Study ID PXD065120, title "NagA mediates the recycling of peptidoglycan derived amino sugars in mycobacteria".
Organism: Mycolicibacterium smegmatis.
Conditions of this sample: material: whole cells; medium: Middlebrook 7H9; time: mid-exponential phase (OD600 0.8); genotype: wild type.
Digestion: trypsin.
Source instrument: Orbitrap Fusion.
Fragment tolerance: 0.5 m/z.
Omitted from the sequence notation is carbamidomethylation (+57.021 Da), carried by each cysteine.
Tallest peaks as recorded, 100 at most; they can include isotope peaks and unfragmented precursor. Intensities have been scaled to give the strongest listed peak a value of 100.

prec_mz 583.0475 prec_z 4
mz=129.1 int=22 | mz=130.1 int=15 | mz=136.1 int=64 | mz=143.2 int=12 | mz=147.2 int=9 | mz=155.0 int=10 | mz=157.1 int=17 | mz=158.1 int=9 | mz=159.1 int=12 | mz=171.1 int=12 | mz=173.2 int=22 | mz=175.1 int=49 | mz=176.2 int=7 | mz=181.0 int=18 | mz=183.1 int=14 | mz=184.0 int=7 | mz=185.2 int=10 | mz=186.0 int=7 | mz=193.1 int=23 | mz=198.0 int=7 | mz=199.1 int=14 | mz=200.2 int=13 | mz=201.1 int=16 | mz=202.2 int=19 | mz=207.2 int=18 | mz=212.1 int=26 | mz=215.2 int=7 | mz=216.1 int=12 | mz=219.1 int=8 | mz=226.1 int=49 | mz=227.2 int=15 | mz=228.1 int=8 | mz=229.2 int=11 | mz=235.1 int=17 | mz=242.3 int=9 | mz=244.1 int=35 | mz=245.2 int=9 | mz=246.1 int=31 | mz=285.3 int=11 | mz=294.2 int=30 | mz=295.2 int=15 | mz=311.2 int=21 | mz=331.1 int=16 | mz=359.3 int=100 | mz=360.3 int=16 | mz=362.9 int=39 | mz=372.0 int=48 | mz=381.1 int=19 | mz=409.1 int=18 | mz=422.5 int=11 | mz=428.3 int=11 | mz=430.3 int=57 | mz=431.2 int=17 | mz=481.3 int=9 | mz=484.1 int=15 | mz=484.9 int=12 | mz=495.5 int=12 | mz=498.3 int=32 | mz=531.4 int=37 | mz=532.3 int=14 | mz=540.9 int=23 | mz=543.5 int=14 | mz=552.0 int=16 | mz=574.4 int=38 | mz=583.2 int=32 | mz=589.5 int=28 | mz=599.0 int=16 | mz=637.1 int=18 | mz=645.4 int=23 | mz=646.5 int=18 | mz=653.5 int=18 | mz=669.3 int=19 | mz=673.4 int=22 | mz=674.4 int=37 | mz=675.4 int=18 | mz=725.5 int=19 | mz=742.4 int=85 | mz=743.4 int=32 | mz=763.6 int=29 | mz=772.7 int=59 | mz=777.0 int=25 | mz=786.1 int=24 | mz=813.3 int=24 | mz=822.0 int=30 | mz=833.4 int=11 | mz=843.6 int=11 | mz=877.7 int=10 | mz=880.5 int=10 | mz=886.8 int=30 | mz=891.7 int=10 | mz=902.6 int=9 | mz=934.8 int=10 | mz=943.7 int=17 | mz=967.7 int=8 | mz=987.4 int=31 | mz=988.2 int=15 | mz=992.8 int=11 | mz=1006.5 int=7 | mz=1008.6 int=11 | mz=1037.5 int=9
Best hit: ENLSNEVFRPHYTPNTAIAR (0.99)
Intensity explained: 44%; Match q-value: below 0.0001; Source protein: acyl-CoA oxidase (MSMEG_4474, A0R0Q9); Position in protein: 25-44; Species: Mycolicibacterium smegmatis; Precursor neutral mass: 2328.161 Da; Residues the ladder does not order: E1-N2, F8-H11
Fragment annotation: 136.1 (imm Y), 157.1 (y_1-H2O), 175.1 (y_1), 216.1 (a_2), 226.1 (b_2-H2O), 229.2 (y_2-NH3), 244.1 (b_2), 246.1 (y_2), 359.3 (y_3), 360.3 (y_3 isotope), 372.0 (y_7++), 430.3 (y_4), 431.2 (y_4 isotope), 531.4 (y_5), 532.3 (y_5 isotope), 645.4 (y_6), 669.3 (b_6-H2O), 725.5 (y_7-NH3), 742.4 (y_7), 743.4 (y_7 isotope), 772.7 (y_13++), 822.0 (y_14++), 843.6 (y_8), 886.8 (y_15++), 943.7 (y_16++), 987.4 (y_17++), 1006.5 (y_9)